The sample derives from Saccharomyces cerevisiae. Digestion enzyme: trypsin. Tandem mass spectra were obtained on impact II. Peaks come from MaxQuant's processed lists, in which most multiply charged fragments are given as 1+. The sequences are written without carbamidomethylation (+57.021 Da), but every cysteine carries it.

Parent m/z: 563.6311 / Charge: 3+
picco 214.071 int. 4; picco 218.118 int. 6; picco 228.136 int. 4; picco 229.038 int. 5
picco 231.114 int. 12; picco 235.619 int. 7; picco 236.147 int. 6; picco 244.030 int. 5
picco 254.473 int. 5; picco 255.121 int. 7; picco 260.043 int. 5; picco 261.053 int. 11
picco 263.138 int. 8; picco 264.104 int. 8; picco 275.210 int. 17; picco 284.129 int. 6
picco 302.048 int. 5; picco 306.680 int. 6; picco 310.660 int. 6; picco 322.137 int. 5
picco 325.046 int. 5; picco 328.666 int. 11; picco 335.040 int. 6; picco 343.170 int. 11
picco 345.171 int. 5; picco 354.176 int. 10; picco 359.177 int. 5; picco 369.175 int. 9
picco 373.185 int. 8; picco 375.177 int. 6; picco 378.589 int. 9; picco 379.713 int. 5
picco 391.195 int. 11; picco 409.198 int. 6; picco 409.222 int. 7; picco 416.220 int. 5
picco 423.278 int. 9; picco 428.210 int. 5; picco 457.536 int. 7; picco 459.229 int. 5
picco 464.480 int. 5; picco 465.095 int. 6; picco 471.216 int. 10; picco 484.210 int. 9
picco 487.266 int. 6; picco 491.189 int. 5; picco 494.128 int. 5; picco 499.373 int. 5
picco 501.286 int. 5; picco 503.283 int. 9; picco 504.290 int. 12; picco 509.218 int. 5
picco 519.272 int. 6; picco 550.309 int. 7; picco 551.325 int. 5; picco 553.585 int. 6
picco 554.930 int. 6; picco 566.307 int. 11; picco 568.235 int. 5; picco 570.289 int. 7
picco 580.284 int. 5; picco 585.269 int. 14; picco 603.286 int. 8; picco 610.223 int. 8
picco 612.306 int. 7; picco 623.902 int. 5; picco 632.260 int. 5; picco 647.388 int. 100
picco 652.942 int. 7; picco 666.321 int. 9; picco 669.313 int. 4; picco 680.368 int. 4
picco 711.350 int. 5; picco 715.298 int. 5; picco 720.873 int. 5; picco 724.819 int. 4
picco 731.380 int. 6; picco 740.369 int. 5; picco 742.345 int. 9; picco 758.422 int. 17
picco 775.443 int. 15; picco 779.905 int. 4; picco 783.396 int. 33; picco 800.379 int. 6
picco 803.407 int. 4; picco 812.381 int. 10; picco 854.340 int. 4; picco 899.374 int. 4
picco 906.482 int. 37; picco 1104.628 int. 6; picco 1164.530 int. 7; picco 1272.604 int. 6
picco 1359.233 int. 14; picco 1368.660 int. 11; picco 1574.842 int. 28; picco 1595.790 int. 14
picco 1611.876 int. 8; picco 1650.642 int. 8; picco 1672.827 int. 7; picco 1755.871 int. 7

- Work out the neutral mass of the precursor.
  From (m/z − 1.00728) × 3 we get 1687.871 Da.

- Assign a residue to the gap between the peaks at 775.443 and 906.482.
  The gap is 131.039, which matches methionine (M), residue mass 131.040.

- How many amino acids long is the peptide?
  Number of residues: 15.

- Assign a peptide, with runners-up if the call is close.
  NPTGNTVVMQPQFKK (confidence 0.99)

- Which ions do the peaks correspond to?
  y2 275.21, int QPQ 354.18, int VMQ 359.18, int PQF 373.19, y6-NH3++ 379.71, b5 484.21, int PQFK 501.29, y8++ 503.28, b6-NH3 568.24, int PTGNTV 570.29, b6 585.27, y5 647.39, b7-H2O 666.32, y12-NH3++ 680.37, y6-NH3 758.42, y6 775.44, b8 783.40, y7 906.48, y9 1104.63, y14 1574.84